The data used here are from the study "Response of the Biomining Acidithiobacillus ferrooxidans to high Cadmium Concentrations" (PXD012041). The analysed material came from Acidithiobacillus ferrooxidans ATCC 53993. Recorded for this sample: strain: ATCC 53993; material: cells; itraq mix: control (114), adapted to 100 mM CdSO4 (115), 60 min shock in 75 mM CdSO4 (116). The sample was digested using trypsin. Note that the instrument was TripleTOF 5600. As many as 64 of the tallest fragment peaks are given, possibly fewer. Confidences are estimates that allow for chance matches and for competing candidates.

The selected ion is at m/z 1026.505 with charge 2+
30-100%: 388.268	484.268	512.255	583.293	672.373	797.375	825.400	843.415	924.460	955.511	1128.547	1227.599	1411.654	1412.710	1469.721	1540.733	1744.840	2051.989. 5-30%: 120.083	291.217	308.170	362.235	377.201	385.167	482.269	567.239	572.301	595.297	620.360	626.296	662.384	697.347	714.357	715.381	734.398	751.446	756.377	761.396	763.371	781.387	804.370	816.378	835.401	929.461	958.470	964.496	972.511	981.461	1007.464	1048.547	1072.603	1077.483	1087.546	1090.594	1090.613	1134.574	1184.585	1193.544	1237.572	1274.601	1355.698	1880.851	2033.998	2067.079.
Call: [iTRAQ4plex]-YGFAGGQVGLDTFFAMAR, probability 99%
Monoisotopic mass: 2051.0057 Da; Explained intensity: 40%; Backbone bonds with an ion: 10 of 17; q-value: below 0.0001; Protein match: 5-methyltetrahydropteroyltriglutamate--homocysteine methyltransferase (metE, B5ELU7); Organism: Acidithiobacillus ferrooxidans
Peak identities: {"a3": 484.27, "y7": 843.42, "y10": 1128.55, "y14": 1469.72, "b4": 583.29, "y15": 1540.73, "y17": 1744.84, "b7": 825.40, "b3": 512.26, "b8": 924.46, "y11": 1227.60, "y13": 1412.71, "y12": 1355.70, "y3": 377.20, "b1": 308.17, "b6": 697.35, "Imm-F": 120.08, "y5": 595.30, "y16-H2O(2+)": 835.40}